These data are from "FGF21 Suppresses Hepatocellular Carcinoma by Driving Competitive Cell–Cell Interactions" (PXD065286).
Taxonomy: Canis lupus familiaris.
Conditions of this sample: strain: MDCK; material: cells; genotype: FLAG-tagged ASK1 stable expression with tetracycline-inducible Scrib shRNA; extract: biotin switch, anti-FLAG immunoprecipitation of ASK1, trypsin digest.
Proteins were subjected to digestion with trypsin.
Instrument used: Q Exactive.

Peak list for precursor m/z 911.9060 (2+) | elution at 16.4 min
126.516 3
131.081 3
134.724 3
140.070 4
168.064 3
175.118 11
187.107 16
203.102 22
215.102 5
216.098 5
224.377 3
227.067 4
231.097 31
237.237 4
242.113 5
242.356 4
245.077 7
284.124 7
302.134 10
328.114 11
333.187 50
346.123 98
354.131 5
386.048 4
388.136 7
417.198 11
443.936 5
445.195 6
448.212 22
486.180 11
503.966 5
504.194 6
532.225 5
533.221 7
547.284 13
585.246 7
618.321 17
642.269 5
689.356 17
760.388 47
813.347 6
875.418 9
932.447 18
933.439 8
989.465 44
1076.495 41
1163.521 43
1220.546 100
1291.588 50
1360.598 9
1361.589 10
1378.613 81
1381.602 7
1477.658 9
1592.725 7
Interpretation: TEDVSAGSSGGDAAAVDSAR, probability 99%
Elemental formula: C70H115N23O34 | Mass error: -0.1 ppm | Share of listed intensity explained: 88% | Bond coverage: 17 of 19 | Observed mass: 1821.797 Da
Peak annotations: y1+ = 175.118, y3+ = 333.187, y4+ = 448.212, y5+ = 547.284, y6+ = 618.321, y7+ = 689.356, y8+ = 760.388, y9+ = 875.418, y10+ = 932.447, y11+ = 989.465, y12+ = 1076.495, y13+ = 1163.521, y14+ = 1220.546, y15+ = 1291.588, y16+ = 1378.613, y18+ = 1592.725, b2+ = 231.097, b3+ = 346.123, b4+ = 445.195, b5+ = 532.225, y16-H2O+ = 1360.598, y16-NH3+ = 1361.589, b3-H2O+ = 328.114, b6-H2O+ = 585.246, b7-H2O+ = 642.269, a2+ = 203.102, a4+ = 417.198, VS internal = 187.107, DV internal = 215.102, SAG internal = 216.098, ED-H2O internal = 227.067, ED internal = 245.077, DVS-H2O internal = 284.124, DVS internal = 302.134